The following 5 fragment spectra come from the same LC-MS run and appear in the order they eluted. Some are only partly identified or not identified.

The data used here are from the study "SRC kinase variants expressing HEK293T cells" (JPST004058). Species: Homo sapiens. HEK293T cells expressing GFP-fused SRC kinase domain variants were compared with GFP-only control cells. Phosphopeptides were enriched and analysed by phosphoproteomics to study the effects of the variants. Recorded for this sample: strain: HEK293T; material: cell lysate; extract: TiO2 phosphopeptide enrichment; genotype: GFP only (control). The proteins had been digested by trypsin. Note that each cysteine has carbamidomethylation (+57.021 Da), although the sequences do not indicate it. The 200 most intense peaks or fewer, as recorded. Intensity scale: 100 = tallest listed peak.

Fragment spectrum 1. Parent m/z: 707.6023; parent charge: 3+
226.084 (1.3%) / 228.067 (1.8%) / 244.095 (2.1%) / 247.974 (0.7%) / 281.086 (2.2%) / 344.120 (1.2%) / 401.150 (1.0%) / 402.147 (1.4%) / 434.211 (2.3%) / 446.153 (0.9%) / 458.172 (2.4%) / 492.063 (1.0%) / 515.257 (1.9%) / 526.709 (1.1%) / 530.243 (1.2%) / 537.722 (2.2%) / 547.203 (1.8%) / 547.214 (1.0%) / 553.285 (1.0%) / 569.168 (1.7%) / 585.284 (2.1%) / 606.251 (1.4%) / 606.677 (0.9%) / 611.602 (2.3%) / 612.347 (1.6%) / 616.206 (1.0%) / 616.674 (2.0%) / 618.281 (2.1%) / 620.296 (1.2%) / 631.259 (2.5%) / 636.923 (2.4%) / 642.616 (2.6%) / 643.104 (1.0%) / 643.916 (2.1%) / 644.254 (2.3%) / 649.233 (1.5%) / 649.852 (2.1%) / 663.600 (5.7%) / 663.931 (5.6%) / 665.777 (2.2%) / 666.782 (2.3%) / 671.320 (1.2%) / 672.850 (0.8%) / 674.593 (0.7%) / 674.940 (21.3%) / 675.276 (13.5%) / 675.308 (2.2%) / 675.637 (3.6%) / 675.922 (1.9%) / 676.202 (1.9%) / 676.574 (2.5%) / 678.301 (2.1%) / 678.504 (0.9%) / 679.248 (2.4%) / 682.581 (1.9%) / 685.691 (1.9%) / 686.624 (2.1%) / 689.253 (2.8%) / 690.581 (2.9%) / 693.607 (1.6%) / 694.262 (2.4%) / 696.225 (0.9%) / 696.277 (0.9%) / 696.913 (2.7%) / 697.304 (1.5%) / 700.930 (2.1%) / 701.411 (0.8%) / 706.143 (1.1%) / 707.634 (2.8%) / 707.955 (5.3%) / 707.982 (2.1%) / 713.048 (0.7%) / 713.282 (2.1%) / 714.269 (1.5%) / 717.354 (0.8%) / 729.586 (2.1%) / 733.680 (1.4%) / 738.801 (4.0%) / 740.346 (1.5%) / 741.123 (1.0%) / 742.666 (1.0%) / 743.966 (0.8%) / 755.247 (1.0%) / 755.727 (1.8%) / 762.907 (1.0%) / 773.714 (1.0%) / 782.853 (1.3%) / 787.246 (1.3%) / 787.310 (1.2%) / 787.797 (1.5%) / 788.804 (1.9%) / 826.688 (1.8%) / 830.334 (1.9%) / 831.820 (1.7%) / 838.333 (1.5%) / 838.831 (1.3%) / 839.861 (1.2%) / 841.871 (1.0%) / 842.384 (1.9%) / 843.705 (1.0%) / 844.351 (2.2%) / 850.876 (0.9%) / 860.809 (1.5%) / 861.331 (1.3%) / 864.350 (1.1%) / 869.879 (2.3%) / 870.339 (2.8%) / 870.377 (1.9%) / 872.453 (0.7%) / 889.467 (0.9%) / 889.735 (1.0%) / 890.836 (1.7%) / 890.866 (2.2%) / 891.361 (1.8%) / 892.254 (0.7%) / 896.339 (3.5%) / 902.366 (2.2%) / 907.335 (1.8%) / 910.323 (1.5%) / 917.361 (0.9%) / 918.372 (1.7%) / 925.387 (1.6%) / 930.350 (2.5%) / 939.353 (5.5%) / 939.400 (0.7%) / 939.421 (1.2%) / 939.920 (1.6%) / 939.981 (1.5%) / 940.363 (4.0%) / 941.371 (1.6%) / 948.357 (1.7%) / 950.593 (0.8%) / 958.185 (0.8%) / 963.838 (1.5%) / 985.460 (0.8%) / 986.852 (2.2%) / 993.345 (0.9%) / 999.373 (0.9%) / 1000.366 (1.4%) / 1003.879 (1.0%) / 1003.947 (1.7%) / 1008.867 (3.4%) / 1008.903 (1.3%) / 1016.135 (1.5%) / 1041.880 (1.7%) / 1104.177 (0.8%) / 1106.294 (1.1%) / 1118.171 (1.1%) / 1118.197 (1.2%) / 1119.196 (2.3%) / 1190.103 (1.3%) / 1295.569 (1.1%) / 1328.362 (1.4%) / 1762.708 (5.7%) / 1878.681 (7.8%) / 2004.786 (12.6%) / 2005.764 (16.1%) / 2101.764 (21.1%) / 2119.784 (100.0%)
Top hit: NESDTFS[Phospho]DSRSS[Phospho]DRETK
Estimated confidence: 0.20
Competing matches: NESDTFS[Phospho]DSRSSDRET[Phospho]K 0.20; NESDTFS[Phospho]DSRS[Phospho]SDRETK 0.15; NESDTFSDS[Phospho]RSS[Phospho]DRETK 0.10
Neutral mass: 2119.785 Da
Ion assignments under the best match: precursor-H3PO4 3+ at 674.94 | precursor-H3PO4 3+ iso1 at 675.28 | y15 2+ at 939.35 | y12-H3PO4 2+ at 738.80 | y15-H2O 2+ at 930.35 | b6 at 694.26 | y7 at 902.37 | b2 at 244.10 | b5 at 547.20 | y12 2+ at 787.80 | y11 2+ at 714.27 | y13 2+ at 838.33 | y13 2+ iso1 at 838.83 | b2-H2O at 226.08 | y16 2+ at 1003.88 | b4 at 446.15 | y6-H3PO4 at 717.35

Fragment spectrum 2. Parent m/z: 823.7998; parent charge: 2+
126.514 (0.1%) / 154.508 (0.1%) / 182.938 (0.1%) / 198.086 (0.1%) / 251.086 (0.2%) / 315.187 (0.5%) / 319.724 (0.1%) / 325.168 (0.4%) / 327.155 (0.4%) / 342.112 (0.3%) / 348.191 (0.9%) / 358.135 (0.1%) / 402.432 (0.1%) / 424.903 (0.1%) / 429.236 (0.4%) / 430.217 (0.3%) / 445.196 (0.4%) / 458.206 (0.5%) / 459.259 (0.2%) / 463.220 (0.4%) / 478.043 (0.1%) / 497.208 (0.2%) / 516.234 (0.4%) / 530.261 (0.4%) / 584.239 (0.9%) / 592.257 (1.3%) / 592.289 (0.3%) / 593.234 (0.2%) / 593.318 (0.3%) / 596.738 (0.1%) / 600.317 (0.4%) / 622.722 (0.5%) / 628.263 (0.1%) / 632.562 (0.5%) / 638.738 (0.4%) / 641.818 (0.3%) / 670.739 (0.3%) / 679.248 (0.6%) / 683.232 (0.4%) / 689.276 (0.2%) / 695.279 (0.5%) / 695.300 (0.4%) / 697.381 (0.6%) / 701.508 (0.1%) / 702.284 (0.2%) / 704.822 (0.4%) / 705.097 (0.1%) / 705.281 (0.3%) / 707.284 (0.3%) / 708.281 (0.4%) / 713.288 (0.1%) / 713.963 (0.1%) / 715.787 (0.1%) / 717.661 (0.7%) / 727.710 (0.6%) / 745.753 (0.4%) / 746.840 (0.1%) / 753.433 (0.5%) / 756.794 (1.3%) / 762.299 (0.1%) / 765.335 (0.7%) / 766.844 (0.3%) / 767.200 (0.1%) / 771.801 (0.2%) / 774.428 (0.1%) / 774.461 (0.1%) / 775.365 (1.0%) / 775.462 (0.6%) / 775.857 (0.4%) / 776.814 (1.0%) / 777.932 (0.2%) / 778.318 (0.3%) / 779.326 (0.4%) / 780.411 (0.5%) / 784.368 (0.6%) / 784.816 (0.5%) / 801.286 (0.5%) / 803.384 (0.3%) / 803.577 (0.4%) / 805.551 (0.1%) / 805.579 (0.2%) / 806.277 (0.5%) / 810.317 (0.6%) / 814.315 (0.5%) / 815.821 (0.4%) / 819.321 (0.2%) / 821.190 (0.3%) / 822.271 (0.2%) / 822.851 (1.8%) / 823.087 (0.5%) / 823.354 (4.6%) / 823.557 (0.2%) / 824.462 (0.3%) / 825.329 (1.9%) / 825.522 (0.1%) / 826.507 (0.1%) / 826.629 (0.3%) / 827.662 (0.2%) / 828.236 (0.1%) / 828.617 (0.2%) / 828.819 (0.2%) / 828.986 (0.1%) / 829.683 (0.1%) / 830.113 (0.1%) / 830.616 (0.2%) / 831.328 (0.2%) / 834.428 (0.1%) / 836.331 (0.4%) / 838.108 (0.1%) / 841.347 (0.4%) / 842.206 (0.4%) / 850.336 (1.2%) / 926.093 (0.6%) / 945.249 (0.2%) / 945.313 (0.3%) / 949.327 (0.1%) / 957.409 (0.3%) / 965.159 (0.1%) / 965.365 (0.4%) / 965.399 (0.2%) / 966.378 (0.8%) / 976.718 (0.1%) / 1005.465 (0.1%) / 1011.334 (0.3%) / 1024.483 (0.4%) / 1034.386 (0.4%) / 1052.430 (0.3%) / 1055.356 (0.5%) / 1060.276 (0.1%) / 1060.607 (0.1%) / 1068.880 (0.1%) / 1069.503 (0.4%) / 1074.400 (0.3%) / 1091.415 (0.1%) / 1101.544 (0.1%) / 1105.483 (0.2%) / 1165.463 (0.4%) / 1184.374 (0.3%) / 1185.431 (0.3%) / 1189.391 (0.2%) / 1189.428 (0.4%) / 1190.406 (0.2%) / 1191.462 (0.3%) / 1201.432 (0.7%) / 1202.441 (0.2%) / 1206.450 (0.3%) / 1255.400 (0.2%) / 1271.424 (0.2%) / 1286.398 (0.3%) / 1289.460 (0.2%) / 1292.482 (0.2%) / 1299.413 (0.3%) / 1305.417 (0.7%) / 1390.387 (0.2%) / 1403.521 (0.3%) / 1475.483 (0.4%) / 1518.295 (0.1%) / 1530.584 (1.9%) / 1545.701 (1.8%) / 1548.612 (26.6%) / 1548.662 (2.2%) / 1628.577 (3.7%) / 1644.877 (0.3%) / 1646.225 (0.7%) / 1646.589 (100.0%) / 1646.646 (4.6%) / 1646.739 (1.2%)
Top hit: CTVDGS[Phospho]PHELES[Phospho]R
Estimated confidence: 0.35
Competing matches: CT[Phospho]VDGSPHELES[Phospho]R 0.20
Neutral mass: 1645.585 Da
Ion assignments under the best match: precursor at 1646.59 | y6 at 850.34 | y4 at 584.24 | y5-H2O at 695.28 | b9-H3PO4 at 965.37 | b8-H3PO4 at 836.33 | y2 at 342.11 | y5 at 713.29

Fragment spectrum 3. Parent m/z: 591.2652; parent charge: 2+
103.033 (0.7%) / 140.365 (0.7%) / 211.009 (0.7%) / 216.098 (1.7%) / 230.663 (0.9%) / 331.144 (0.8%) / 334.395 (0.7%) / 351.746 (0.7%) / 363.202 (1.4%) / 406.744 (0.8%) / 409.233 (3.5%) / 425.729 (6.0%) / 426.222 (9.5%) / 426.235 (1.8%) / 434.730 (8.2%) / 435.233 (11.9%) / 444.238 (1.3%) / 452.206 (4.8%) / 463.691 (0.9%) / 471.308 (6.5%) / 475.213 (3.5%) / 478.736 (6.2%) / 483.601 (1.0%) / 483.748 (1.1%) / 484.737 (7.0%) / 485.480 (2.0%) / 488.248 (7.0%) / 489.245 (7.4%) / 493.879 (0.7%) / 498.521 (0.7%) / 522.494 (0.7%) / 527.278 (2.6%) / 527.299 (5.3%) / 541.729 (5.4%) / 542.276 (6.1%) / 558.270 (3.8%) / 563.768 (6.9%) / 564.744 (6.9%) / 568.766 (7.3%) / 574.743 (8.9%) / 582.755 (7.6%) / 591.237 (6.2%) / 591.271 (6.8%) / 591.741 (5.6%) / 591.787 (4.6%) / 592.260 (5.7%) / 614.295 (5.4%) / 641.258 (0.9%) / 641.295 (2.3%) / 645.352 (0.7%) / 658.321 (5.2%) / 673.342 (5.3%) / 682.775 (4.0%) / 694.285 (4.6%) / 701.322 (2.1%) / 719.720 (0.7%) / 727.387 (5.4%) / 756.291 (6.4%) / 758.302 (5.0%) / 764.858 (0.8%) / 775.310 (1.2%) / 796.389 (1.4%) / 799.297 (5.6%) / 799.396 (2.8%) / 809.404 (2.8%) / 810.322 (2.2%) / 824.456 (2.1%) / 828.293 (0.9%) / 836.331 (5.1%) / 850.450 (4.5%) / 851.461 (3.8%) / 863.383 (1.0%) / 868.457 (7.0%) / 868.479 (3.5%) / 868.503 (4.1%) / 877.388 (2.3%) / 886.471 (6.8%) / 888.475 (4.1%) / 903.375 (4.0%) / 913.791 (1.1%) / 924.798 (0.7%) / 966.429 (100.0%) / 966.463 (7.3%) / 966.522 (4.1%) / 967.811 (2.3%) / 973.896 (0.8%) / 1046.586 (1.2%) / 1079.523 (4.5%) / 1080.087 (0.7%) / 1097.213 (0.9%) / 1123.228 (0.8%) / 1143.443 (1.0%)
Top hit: SQPLTS[Phospho]PESR
Estimated confidence: 0.80
Competing matches: SQPLT[Phospho]SPESR 0.05
Neutral mass: 1180.516 Da
Ion assignments under the best match: y8 at 966.43 | y8-H3PO4 2+ at 434.73 | precursor-NH3 2+ at 582.76 | y4 at 488.25 | y8-H3PO4 at 868.46 | y6 at 756.29 | precursor-H3PO4 2+ at 542.28 | y6-H3PO4 at 658.32 | b6 at 694.29 | y8-NH3 2+ at 475.21 | b5 at 527.28 | b2 at 216.10

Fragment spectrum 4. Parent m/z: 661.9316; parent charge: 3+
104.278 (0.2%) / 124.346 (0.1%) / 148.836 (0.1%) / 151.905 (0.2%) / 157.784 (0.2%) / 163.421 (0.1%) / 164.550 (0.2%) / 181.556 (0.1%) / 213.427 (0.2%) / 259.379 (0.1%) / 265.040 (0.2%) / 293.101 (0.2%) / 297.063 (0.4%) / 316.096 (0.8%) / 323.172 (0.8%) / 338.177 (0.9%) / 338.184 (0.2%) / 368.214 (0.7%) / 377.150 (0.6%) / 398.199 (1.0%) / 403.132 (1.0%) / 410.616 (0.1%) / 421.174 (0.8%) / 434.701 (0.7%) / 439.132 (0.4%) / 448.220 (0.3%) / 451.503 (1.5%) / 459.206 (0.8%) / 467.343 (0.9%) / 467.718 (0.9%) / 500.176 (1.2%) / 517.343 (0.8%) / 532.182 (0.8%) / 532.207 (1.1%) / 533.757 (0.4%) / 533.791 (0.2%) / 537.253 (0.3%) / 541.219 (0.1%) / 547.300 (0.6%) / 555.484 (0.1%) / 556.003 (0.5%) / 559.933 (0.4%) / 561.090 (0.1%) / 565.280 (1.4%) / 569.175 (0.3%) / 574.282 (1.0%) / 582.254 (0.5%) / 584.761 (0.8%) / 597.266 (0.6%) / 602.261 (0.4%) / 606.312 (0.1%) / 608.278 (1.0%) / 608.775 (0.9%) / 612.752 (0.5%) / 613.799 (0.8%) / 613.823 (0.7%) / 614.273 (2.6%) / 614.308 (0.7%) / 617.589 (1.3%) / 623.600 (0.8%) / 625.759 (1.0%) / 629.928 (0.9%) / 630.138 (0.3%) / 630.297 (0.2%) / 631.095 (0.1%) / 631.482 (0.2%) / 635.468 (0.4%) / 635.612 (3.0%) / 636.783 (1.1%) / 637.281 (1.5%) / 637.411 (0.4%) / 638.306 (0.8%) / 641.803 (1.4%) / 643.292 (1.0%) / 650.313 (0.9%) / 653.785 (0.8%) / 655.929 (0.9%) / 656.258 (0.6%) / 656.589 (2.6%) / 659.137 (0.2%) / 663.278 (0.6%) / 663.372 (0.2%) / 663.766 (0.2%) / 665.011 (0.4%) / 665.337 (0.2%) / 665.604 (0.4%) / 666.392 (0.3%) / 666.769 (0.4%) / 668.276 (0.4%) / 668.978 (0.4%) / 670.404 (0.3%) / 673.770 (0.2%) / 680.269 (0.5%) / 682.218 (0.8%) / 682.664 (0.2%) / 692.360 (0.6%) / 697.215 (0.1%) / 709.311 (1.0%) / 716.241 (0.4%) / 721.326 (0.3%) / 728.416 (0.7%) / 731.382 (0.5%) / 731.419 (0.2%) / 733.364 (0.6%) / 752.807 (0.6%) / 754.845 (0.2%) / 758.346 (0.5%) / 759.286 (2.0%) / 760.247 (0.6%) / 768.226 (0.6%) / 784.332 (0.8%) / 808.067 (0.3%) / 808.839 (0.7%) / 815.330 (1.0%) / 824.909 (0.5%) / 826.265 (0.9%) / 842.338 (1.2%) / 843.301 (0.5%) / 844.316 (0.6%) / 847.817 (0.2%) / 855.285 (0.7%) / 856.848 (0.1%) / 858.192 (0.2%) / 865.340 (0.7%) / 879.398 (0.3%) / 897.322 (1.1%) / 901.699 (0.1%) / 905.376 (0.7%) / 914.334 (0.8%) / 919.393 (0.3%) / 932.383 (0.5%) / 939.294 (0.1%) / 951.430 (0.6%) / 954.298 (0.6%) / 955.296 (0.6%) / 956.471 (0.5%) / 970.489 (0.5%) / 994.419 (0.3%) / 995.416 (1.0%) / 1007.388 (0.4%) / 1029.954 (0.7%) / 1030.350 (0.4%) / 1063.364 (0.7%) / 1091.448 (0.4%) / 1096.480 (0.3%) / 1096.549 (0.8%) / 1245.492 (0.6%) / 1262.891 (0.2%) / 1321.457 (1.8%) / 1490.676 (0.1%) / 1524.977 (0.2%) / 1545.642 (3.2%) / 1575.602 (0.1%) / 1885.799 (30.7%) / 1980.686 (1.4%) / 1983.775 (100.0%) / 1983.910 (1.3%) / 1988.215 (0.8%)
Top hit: RDS[Phospho]EEEFGSERDEYR
Estimated confidence: 0.45
Competing matches: RDSEEEFGS[Phospho]ERDEYR 0.15
Neutral mass: 1982.773 Da
Ion assignments under the best match: precursor at 1983.78 | y12 at 1545.64 | b12 2+ at 759.29 | precursor-H2O 3+ at 655.93 | b6 at 826.27 | y14 2+ at 914.33 | y14-H3PO4 2+ at 865.34 | precursor-H2O 3+ iso1 at 656.26 | y4 at 582.25 | b8-H3PO4 at 932.38 | b8 at 1030.35 | b3 at 439.13 | y5-NH3 at 721.33 | y8-NH3 at 994.42 | y13-H2O 2+ at 847.82 | y2 at 338.18 | b5 at 697.22

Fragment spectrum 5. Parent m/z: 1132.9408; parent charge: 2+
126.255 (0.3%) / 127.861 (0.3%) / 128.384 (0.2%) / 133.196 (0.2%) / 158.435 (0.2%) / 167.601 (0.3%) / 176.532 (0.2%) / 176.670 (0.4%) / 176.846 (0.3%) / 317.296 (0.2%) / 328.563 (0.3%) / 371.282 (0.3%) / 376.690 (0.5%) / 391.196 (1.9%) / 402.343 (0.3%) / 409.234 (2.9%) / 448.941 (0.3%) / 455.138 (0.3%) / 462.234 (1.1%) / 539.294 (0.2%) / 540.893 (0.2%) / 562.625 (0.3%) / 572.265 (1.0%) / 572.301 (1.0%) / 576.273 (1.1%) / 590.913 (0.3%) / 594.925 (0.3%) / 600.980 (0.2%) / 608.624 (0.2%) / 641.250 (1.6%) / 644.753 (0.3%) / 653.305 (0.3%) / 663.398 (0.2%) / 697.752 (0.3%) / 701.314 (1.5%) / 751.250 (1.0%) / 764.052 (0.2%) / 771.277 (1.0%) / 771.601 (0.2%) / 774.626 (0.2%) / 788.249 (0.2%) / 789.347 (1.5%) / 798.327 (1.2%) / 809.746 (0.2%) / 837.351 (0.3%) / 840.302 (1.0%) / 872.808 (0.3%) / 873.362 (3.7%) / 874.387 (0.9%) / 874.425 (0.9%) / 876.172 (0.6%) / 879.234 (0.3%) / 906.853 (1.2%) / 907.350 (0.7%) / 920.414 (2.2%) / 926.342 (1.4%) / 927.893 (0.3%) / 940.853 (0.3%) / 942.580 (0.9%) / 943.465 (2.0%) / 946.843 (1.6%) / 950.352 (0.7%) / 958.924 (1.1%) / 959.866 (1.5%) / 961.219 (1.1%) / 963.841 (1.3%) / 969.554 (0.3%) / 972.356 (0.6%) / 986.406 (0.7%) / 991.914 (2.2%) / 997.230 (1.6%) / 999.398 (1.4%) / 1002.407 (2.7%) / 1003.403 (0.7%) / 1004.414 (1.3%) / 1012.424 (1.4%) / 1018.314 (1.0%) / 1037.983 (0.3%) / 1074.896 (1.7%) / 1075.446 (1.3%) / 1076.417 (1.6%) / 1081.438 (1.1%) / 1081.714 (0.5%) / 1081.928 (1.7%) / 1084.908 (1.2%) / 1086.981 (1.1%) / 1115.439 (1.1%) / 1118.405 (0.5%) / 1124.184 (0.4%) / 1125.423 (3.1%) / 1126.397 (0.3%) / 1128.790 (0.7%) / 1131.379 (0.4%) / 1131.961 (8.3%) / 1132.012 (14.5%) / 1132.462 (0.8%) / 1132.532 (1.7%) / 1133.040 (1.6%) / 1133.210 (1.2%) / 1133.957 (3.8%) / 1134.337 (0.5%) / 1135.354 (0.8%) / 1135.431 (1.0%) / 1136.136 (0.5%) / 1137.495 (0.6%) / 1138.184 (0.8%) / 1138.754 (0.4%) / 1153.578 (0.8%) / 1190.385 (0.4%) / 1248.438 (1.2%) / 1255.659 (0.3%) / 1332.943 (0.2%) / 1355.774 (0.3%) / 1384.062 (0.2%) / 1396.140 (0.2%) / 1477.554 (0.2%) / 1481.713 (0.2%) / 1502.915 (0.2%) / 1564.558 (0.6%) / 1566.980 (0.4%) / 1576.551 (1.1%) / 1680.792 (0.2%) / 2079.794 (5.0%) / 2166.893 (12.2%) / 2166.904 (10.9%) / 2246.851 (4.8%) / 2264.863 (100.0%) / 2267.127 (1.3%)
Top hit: NAYLNNS[Phospho]NYEEGDEYFDK
Estimated confidence: 0.50
Competing matches: NAYLNNSNY[Phospho]EEGDEYFDK 0.40
Neutral mass: 2263.867 Da
Ion assignments under the best match: precursor at 2264.86 | y16 at 2079.79 | y7 at 873.36 | y8 at 1002.41 | y3-H2O at 391.20 | y5 at 701.31 | y6-H2O at 798.33 | b5 at 576.27 | b4 at 462.23 | b7-NH3 at 840.30 | y4 at 572.27 | y8 iso1 at 1003.40 | y15-NH3 2+ at 950.35 | b13 at 1564.56